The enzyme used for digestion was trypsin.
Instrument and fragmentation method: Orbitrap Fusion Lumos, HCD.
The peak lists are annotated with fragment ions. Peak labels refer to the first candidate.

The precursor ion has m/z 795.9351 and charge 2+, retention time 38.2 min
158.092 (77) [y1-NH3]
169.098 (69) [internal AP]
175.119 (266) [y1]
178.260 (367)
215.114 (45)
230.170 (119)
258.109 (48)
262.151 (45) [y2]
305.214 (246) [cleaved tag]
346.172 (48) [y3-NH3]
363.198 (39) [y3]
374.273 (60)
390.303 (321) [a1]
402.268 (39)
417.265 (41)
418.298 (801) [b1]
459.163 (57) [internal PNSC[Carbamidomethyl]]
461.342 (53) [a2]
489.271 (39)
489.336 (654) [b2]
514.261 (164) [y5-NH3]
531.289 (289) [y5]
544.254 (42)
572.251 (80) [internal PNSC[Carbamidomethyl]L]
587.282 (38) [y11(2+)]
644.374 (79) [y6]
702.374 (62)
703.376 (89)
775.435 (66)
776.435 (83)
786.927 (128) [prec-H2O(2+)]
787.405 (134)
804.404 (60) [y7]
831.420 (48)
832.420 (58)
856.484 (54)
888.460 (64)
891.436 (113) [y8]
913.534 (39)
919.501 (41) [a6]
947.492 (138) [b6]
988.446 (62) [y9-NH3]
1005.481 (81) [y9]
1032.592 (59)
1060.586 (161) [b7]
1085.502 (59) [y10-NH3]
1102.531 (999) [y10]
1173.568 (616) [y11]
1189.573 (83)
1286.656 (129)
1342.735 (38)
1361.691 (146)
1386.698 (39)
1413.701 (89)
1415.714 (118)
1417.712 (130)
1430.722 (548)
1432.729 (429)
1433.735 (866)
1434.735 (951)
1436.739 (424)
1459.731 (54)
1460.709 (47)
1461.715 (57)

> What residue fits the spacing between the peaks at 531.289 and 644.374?
The separation is 113.085, consistent with leucine or isoleucine (L/I) at residue mass 113.084.

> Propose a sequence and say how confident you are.
[TMTpro]-LAPNSC[Carbamidomethyl]LPATSR (confident)

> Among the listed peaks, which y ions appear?
y1, y2, y3, y5, y6, y7, y8, y9, y10 and y11.